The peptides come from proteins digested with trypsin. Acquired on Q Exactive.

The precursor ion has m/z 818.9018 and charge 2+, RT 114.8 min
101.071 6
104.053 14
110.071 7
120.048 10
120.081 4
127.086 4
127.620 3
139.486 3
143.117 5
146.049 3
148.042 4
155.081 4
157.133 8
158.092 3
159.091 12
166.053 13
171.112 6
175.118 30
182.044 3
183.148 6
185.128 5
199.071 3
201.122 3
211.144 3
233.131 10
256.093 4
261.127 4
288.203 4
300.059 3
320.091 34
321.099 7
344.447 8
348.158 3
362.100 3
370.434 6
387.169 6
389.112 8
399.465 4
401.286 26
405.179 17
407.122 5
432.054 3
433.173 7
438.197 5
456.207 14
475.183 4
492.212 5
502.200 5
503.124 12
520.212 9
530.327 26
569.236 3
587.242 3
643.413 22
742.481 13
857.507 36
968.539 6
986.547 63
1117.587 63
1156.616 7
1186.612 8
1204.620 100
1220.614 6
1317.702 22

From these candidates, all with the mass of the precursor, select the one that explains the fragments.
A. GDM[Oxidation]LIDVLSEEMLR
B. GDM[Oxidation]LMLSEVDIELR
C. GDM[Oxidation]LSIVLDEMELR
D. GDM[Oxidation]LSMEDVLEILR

Result: D, GDM[Oxidation]LSMEDVLEILR.

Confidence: high
Annotation:
- 104.053: immonium M
- 158.092: y1-NH3
- 175.118: y1
- 201.122: internal LS
- 233.131: internal M[Oxidation]L-CO
- 256.093: b3-CH4SO
- 261.127: internal M[Oxidation]L
- 288.203: y2
- 320.091: b3
- 348.158: internal M[Oxidation]LS
- 401.286: y3
- 405.179: a4
- 433.173: b4
- 456.207: b5-CH4SO
- 475.183: internal MEDV
- 492.212: a5
- 502.200: b5-H2O
- 520.212: b5
- 530.327: y4
- 643.413: y5
- 742.481: y6
- 857.507: y7
- 968.539: y8-H2O
- 986.547: y8
- 1117.587: y9
- 1186.612: y10-H2O
- 1204.620: y10
- 1317.702: y11